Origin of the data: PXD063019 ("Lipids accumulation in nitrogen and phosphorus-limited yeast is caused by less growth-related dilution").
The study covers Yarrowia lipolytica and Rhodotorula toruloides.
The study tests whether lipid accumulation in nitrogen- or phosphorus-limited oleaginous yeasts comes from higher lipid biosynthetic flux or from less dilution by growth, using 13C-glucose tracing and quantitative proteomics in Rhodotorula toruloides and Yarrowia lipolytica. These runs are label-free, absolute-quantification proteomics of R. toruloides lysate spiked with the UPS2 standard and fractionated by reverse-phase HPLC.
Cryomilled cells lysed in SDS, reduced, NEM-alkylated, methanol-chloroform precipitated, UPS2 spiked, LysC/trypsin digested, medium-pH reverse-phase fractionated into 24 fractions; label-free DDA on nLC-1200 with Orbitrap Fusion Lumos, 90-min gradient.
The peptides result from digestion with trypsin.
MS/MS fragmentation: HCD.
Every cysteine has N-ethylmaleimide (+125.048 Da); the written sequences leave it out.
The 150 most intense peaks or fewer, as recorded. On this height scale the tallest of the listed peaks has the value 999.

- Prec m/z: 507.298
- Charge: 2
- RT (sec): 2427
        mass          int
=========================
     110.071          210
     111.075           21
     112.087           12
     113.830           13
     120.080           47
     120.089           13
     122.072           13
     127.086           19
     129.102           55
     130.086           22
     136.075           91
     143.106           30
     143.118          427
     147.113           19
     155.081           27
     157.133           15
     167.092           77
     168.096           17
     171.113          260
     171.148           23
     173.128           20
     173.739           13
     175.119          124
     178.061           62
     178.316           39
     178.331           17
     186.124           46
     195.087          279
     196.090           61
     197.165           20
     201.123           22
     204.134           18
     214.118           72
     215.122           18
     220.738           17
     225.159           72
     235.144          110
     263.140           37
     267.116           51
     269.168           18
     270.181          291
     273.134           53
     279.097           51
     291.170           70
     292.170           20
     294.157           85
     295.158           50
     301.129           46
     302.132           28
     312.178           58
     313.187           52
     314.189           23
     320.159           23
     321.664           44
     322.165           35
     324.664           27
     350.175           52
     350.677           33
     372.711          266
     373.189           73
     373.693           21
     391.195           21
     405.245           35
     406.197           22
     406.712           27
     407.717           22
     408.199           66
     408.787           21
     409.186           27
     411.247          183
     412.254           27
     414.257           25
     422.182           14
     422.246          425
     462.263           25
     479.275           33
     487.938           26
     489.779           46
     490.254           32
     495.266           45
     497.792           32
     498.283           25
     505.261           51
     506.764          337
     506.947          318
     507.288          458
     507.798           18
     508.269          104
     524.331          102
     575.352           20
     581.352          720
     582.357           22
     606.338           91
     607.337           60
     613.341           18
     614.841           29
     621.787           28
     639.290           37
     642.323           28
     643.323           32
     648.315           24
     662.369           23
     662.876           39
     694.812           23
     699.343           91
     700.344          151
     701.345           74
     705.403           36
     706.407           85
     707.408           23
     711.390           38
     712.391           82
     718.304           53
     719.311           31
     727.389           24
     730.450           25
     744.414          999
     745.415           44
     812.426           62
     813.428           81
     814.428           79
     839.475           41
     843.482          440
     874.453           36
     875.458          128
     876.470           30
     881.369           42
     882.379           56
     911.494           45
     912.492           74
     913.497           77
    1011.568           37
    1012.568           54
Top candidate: GIVYGIVHR
Confidence in the match: 99%
Explained intensity: 46% | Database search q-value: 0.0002 | Peptide ends: one end was not made by the enzyme | Order taken from the database: G1-I2
Peaks accounted for: 110.071 (imm H); 111.075 (imm H M+1); 112.087 (imm R-NH3); 136.075 (imm Y); 143.118 (a2); 171.113 (b2); 175.119 (y1); 235.144 (int VY-CO); 263.140 (int VY); 270.181 (b3); 312.178 (y2); 320.159 (int VYG); 372.711 (y6 2+); 411.247 (y3); 412.254 (y3 M+1); 422.246 (y7 2+); 524.331 (y4); 581.352 (y5); 582.357 (y5 M+1); 727.389 (y6-NH3); 744.414 (y6); 745.415 (y6 M+1); 839.475 (b8); 843.482 (y7)